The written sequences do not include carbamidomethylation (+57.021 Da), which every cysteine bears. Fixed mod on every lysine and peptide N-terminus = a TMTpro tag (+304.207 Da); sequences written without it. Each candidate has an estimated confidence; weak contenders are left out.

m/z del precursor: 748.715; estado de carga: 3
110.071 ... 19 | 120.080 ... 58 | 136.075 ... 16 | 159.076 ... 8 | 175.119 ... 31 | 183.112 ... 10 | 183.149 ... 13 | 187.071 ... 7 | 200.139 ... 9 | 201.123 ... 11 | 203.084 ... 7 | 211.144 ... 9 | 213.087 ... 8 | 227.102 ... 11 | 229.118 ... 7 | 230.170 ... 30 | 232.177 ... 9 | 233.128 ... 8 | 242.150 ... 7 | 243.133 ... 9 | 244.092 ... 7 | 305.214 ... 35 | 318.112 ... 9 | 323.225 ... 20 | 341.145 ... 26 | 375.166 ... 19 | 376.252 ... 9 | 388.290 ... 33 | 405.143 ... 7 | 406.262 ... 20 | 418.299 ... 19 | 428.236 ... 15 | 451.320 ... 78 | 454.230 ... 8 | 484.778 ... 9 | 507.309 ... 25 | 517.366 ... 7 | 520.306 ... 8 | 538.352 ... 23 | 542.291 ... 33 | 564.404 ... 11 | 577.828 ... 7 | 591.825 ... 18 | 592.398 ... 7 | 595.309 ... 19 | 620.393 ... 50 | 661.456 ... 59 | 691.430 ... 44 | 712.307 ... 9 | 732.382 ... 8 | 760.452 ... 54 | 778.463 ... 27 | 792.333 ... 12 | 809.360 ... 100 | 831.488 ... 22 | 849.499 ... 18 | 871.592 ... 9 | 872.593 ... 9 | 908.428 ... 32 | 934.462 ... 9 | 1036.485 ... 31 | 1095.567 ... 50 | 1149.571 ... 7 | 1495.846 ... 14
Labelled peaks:
175.119,y1
712.307,y5
809.360,y6
908.428,y7
1036.485,y8
1149.571,y9
406.262,b1
507.309,b2
620.393,b3
691.430,b4
778.463,b5
849.499,b6
1095.567,b8
792.333,y6-NH3
760.452,b5-H2O
831.488,b6-H2O
592.398,a3
159.076,internal-AS
201.123,internal-DI-CO
203.084,internal-AM
229.118,internal-DI
242.150,internal-IQ
318.112,internal-AMD
375.166,internal-PYN
405.143,internal-SAMD
136.075,imm. Y
305.214,whole tag
ID: TTLASAMDIQVPYNMER [very strong, 99%]
Theoretical neutral mass: 2243.1251 Da
Explained intensity: 50%
Bonds covered: 12 of 16
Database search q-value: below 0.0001
Protein's organism: Mus musculus
Measured neutral mass: 2243.123 Da
Order taken from the database: M7-D8, Y13-E16

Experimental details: Organism(s): Mus musculus. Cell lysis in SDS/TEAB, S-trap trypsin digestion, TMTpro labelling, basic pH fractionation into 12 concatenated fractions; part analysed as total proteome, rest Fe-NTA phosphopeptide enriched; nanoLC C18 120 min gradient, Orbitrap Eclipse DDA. Sample details: material: chondrocytes; extract: total protein (unenriched); fraction: 05. The enzyme used for digestion was trypsin.